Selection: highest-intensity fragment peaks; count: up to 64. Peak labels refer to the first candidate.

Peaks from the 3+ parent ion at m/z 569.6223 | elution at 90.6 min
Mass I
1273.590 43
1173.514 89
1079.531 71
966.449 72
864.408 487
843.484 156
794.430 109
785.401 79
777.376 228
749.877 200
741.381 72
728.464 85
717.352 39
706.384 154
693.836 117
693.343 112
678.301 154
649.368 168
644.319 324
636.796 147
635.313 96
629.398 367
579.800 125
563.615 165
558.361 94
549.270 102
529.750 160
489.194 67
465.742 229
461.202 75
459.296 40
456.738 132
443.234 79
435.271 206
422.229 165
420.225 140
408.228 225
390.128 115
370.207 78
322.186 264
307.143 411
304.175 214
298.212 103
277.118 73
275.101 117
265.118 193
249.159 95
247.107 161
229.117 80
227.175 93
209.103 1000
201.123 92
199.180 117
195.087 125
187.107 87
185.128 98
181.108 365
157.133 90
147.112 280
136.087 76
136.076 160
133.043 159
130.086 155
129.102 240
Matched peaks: 147.112 y1; 307.143 y2; 420.225 y3; 549.270 y4; 678.301 y5; 777.376 y6; 864.408 y7; 529.750 y9²⁺; 1173.514 y10; 636.796 y11²⁺; 693.343 y12²⁺; 749.877 y13²⁺; 785.401 y14²⁺; 209.103 b2; 322.186 b3; 435.271 b4; 649.368 b6; 706.384 b7; 422.229 b8²⁺; 465.742 b9²⁺; 579.800 b11²⁺; 644.319 b12²⁺; 129.102 y1-H2O; 130.086 y1-NH3; 304.175 b3-H2O; 456.738 b9-H2O²⁺; 635.313 b12-H2O²⁺; 181.108 a2; 563.615 p-H2O³⁺; 157.133 int AI-CO; 185.128 int AI; 187.107 int SV; 195.087 int GH; 199.180 int II-CO; 201.123 int VE-CO; 227.175 int II; 229.117 int VE; 298.212 int AII; 133.043 imm C(cam)
Top candidate: HAIIVDGHSVEELC[+57.0215]K - 0.99
Calculated monoisotopic mass: 1705.8458 Da
Error: -0.4 ppm
Explained intensity: 73%
Bonds covered: 14 of 14
Protein match: Transketolase (TKT, P29401)
Residues: 212-226
Taxon: Homo sapiens

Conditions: The sample comes from Homo sapiens. Experimental condition: strain: K562; treatment: none (nuclear proteome); extract: nuclear extract, FASP digest; method: label-free, SAX fractionation; fraction: SAX pH 8. Fragmented using HCD.